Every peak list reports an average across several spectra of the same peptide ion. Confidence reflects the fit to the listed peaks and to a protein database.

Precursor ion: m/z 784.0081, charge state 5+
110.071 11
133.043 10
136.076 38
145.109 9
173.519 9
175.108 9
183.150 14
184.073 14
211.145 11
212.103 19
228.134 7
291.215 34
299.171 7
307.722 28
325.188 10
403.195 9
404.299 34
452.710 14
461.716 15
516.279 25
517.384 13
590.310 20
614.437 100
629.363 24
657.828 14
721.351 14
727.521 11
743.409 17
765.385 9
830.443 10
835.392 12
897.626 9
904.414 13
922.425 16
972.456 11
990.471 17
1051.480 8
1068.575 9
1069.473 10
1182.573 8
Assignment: [iTRAQ4plex]-EEIINSC[Carbamidomethyl]PNIYVC[Carbamidomethyl]SENSLYNLAYQGIIPLLK[iTRAQ4plex]
Assignment confidence: 0.90
Bonds covered: 12 of 30
Fragment annotation: 614.437 -> y4, 136.076 -> immonium Y, 291.215 -> y1, 404.299 -> y2, 307.722 -> y4 2+, 516.279 -> b3, 629.363 -> b4, 212.103 -> int(PN), 743.409 -> b5, 990.471 -> b7, 183.150 -> int(IP-CO), 517.384 -> y3, 727.521 -> y5, 211.145 -> int(IP), 972.456 -> b7-H2O, 325.188 -> int(PNI), 133.043 -> immonium C(cam), 830.443 -> b6, 897.626 -> y7, 403.195 -> b2, 145.109 -> whole tag, 228.134 -> int(IN), 299.171 -> int(NLA)

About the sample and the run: The sample was taken from Plasmodium falciparum. Ion dissociation was performed by HCD.